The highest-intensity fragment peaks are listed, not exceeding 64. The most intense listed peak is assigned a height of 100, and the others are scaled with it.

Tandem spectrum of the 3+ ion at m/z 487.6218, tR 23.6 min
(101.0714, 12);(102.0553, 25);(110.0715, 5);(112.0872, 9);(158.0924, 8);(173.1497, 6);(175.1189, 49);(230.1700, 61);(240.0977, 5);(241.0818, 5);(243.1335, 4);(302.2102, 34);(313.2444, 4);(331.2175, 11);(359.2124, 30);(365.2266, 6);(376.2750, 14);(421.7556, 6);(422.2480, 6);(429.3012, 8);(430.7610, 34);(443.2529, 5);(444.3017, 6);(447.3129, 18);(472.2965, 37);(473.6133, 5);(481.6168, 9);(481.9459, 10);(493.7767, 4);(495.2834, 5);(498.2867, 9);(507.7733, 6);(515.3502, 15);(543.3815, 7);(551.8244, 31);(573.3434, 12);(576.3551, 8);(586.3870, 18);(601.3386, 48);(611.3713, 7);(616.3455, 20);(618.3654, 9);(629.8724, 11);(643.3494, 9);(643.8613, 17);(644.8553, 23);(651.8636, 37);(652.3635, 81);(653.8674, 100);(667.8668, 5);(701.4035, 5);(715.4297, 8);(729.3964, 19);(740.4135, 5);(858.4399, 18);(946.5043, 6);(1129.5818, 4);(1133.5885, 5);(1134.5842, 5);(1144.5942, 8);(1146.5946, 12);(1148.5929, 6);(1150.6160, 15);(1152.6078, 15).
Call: [+229.1629]-ELEQEAK[+229.1629]R, secure
Modified residues: a TMT 6/10/11-plex tag on the N-terminus and a TMT 6/10/11-plex tag on K7; Elemental formula: C57[13C]8H111N15[15N]2O20; Intensity explained: 51%; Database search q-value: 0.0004; Measured neutral mass: 1459.844 Da
Annotation: 175.1189: y1, 302.2102: y3++, 430.7610: y5++, 495.2834: y6++, 551.8244: y7++, 359.2124: b1, 472.2965: b2, 601.3386: b3, 729.3964: b4, 858.4399: b5, 158.0924: y1-NH3, 515.3502: y2-NH3, 586.3870: y3-NH3, 715.4297: y4-NH3, 421.7556: y5-H2O++, 422.2480: y5-NH3++, 331.2175: a1, 444.3017: a2, 573.3434: a3, 701.4035: a4, 481.6168: precursor-H2O+++, 481.9459: precursor-NH3+++, 243.1335: internal LE, 429.3012: internal AK[+229.1629], 101.0714: immonium Q, 102.0553: immonium E, 112.0872: immonium R-NH3, 230.1700: tag ion

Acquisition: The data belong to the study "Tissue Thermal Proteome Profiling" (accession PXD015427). The sample was prepared from Rattus norvegicus. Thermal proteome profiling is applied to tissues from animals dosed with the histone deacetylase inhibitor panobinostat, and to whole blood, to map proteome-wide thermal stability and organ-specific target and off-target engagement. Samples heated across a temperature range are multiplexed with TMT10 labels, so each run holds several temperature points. Digestion: trypsin. MS2 spectra: HCD, acquired on Q Exactive.